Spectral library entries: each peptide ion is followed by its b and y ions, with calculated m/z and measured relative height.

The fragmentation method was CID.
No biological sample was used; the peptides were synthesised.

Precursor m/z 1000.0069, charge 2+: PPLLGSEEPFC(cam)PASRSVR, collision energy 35
(308.197 m/z, 40) (b3)
(361.219 m/z, 70) (y3)
(421.281 m/z, 120) (b4)
(478.302 m/z, 50) (b5)
(517.320 m/z, 80) (y4)
(540.274 m/z, 20) (y9^2)
(565.334 m/z, 50) (b6)
(588.801 m/z, 110) (y10^2)
(604.353 m/z, 20) (y5)
(653.322 m/z, 80) (y11^2)
(675.390 m/z, 20) (y6)
(694.377 m/z, 340) (b7)
(761.359 m/z, 60) (y13^2)
(772.442 m/z, 130) (y7)
(789.870 m/z, 150) (y14^2)
(819.901 m/z, 40) (b15^2)
(823.420 m/z, 689) (b8)
(846.412 m/z, 160) (y15^2)
(863.417 m/z, 40) (b16^2)
(902.954 m/z, 569) (y16^2)
(912.951 m/z, 140) (b17^2)
(920.472 m/z, 40) (b9)
(932.473 m/z, 80) (y8)
(951.481 m/z, 599) (y17^2)
(1067.541 m/z, 70) (b10)
(1079.542 m/z, 10) (y9)
(1176.594 m/z, 999) (y10)
(1227.571 m/z, 110) (b11)
(1305.637 m/z, 340) (y11)
(1395.661 m/z, 40) (b13)
(1434.679 m/z, 40) (y12)
(1482.693 m/z, 10) (b14)
(1521.711 m/z, 30) (y13)
(1578.733 m/z, 50) (y14)
(1638.794 m/z, 70) (b15)
(1691.817 m/z, 20) (y15)
(1725.827 m/z, 30) (b16)
(1804.901 m/z, 20) (y16)
(1824.895 m/z, 200) (b17)

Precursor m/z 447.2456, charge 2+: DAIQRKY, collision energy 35
(182.081 m/z, 70) (y1)
(187.071 m/z, 100) (b2)
(297.672 m/z, 20) (y4^2)
(300.155 m/z, 50) (b3)
(310.176 m/z, 20) (y2)
(354.214 m/z, 470) (y5^2)
(389.732 m/z, 999) (y6^2)
(466.277 m/z, 100) (y3)
(584.315 m/z, 50) (b5)
(594.336 m/z, 400) (y4)
(707.420 m/z, 130) (y5)
(712.410 m/z, 170) (b6)

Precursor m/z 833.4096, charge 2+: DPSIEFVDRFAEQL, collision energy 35
(260.160 m/z, 30) (y2)
(300.119 m/z, 10) (b3)
(389.203 m/z, 50) (y3)
(413.203 m/z, 20) (b4)
(460.240 m/z, 20) (y4)
(542.246 m/z, 50) (b5)
(603.793 m/z, 20) (b10^2)
(607.309 m/z, 60) (y5)
(639.312 m/z, 110) (b11^2)
(689.314 m/z, 80) (b6)
(703.833 m/z, 310) (b12^2)
(727.370 m/z, 30) (y12^2)
(763.410 m/z, 80) (y6)
(767.862 m/z, 999) (b13^2)
(775.896 m/z, 80) (y13^2)
(788.383 m/z, 330) (b7)
(878.437 m/z, 80) (y7)
(903.409 m/z, 40) (b8)
(977.505 m/z, 60) (y8)
(1059.510 m/z, 120) (b9)
(1124.573 m/z, 80) (y9)
(1206.579 m/z, 150) (b10)
(1253.616 m/z, 90) (y10)
(1277.616 m/z, 310) (b11)
(1406.659 m/z, 230) (b12)

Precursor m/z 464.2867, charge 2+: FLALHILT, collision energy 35
(233.150 m/z, 593) (y2)
(261.160 m/z, 322) (b2)
(332.197 m/z, 68) (b3)
(348.216 m/z, 51) (b6^2)
(390.753 m/z, 677) (y7^2)
(404.758 m/z, 491) (b7^2)
(483.293 m/z, 186) (y4)
(582.340 m/z, 51) (b5)
(596.377 m/z, 102) (y5)
(667.414 m/z, 999) (y6)
(695.424 m/z, 169) (b6)
(780.498 m/z, 51) (y7)
(808.508 m/z, 643) (b7)

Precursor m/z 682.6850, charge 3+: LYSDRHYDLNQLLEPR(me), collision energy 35
(277.155 m/z, 20) (b2)
(286.187 m/z, 460) (y2)
(385.232 m/z, 30) (y6^2)
(386.690 m/z, 20) (b6^2)
(415.230 m/z, 140) (y3)
(442.253 m/z, 10) (y7^2)
(468.222 m/z, 50) (b7^2)
(479.214 m/z, 30) (b4)
(498.795 m/z, 10) (y8^2)
(525.736 m/z, 220) (b8^2)
(528.314 m/z, 579) (y4)
(582.278 m/z, 220) (b9^2)
(635.315 m/z, 20) (b5)
(637.841 m/z, 20) (y10^2)
(639.299 m/z, 480) (b10^2)
(641.398 m/z, 390) (y5)
(703.328 m/z, 779) (b11^2)
(706.370 m/z, 30) (y11^2)
(759.870 m/z, 390) (b12^2)
(769.457 m/z, 160) (y6)
(772.374 m/z, 80) (b6)
(784.421 m/z, 120) (y12^2)
(816.412 m/z, 330) (b13^2)
(841.934 m/z, 40) (y13^2)
(880.934 m/z, 999) (b14^2)
(883.500 m/z, 120) (y7)
(885.450 m/z, 519) (y14^2)
(935.437 m/z, 40) (b7)
(966.982 m/z, 80) (y15^2)
(996.584 m/z, 70) (y8)
(1050.464 m/z, 50) (b8)
(1111.611 m/z, 50) (y9)
(1163.548 m/z, 40) (b9)
(1277.591 m/z, 40) (b10)

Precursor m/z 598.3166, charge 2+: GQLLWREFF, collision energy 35
(186.087 m/z, 190) (b2)
(299.171 m/z, 490) (b3)
(299.653 m/z, 60) (y4^2)
(313.155 m/z, 180) (y2)
(412.255 m/z, 280) (b4)
(442.197 m/z, 80) (y3)
(449.235 m/z, 10) (y6^2)
(505.777 m/z, 140) (y7^2)
(515.777 m/z, 999) (b8^2)
(569.806 m/z, 30) (y8^2)
(754.436 m/z, 160) (b6)
(784.378 m/z, 939) (y5)
(883.478 m/z, 260) (b7)
(897.462 m/z, 549) (y6)
(1010.546 m/z, 320) (y7)
(1030.547 m/z, 400) (b8)

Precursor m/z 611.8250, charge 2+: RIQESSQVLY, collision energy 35
(182.081 m/z, 10) (y1)
(295.165 m/z, 100) (y2)
(394.234 m/z, 10) (y3)
(398.251 m/z, 20) (b3)
(415.212 m/z, 20) (b7^2)
(464.746 m/z, 360) (b8^2)
(521.288 m/z, 999) (b9^2)
(527.294 m/z, 20) (b4)
(829.416 m/z, 70) (b7)
(928.485 m/z, 300) (b8)
(1041.569 m/z, 60) (b9)

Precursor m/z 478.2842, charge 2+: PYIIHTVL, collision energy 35
(231.170 m/z, 60) (y2)
(235.142 m/z, 30) (y4^2)
(261.123 m/z, 130) (b2)
(312.679 m/z, 30) (b5^2)
(332.218 m/z, 30) (y3)
(363.203 m/z, 280) (b6^2)
(374.207 m/z, 110) (b3)
(412.737 m/z, 699) (b7^2)
(429.758 m/z, 70) (y7^2)
(469.277 m/z, 999) (y4)
(487.292 m/z, 20) (b4)
(582.361 m/z, 70) (y5)
(624.350 m/z, 90) (b5)
(695.445 m/z, 210) (y6)
(725.398 m/z, 70) (b6)
(824.466 m/z, 80) (b7)
(858.508 m/z, 60) (y7)

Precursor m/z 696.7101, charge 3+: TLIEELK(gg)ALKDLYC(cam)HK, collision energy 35
(215.139 m/z, 100) (b2)
(284.172 m/z, 20) (y2)
(328.223 m/z, 40) (b3)
(360.679 m/z, 10) (y5^2)
(444.202 m/z, 30) (y3)
(457.266 m/z, 30) (b4)
(482.239 m/z, 90) (y7^2)
(538.781 m/z, 50) (y8^2)
(574.300 m/z, 90) (y9^2)
(586.308 m/z, 30) (b5)
(607.266 m/z, 140) (y4)
(627.377 m/z, 30) (b10^2)
(684.890 m/z, 110) (b11^2)
(720.350 m/z, 80) (y5)
(741.432 m/z, 40) (b12^2)
(751.911 m/z, 90) (y11^2)
(816.432 m/z, 200) (y12^2)
(822.964 m/z, 10) (b13^2)
(835.377 m/z, 240) (y6)
(880.954 m/z, 430) (y13^2)
(902.979 m/z, 10) (b14^2)
(937.496 m/z, 999) (y14^2)
(941.530 m/z, 30) (b7)
(963.472 m/z, 20) (y7)
(971.509 m/z, 30) (b15^2)
(994.038 m/z, 30) (y15^2)
(1012.567 m/z, 20) (b8)
(1125.651 m/z, 100) (b9)

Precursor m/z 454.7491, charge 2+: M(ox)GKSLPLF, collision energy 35
(166.086 m/z, 470) (y1)
(279.170 m/z, 50) (y2)
(315.668 m/z, 220) (b6^2)
(333.159 m/z, 20) (b3)
(372.210 m/z, 509) (b7^2)
(376.223 m/z, 300) (y3)
(533.275 m/z, 310) (b5)
(630.328 m/z, 50) (b6)
(743.412 m/z, 999) (b7)
(761.456 m/z, 20) (y7)

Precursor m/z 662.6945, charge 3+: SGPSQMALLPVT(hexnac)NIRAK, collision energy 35
(329.146 m/z, 26) (b4)
(457.204 m/z, 128) (b5)
(551.317 m/z, 307) (y8^2)
(588.245 m/z, 128) (b6)
(601.378 m/z, 51) (y5)
(607.859 m/z, 282) (y9^2)
(699.919 m/z, 359) (y11^2)
(765.440 m/z, 999) (y12^2)
(772.366 m/z, 77) (b8)
(829.469 m/z, 384) (y13^2)
(872.985 m/z, 231) (y14^2)
(885.450 m/z, 154) (b9)
(921.511 m/z, 154) (y15^2)
(1101.626 m/z, 51) (y8)

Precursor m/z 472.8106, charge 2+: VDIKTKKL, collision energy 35
(215.103 m/z, 60) (b2)
(260.197 m/z, 90) (y2)
(309.221 m/z, 40) (y5^2)
(328.187 m/z, 20) (b3)
(343.216 m/z, 20) (b6^2)
(365.763 m/z, 999) (y6^2)
(388.292 m/z, 20) (y3)
(407.263 m/z, 460) (b7^2)
(423.276 m/z, 150) (y7^2)
(456.282 m/z, 30) (b4)
(489.340 m/z, 120) (y4)
(557.329 m/z, 40) (b5)
(617.434 m/z, 150) (y5)
(685.424 m/z, 80) (b6)
(730.519 m/z, 100) (y6)
(813.519 m/z, 20) (b7)
(845.545 m/z, 20) (y7)